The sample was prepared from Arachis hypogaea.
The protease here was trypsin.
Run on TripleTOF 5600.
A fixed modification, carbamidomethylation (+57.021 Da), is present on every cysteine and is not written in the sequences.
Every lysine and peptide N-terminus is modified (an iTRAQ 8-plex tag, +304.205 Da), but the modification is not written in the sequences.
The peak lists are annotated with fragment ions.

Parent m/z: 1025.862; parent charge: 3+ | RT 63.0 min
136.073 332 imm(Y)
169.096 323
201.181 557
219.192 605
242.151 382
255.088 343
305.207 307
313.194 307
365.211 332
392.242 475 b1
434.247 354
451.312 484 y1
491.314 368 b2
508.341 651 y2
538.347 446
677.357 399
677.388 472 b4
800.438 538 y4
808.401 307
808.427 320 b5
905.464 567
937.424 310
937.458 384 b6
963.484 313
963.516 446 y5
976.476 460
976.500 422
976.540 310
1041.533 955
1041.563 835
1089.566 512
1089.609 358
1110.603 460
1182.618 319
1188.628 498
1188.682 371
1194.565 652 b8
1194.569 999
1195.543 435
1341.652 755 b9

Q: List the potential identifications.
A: SVGEMEQEFLQALQAFYYEGK (0.99)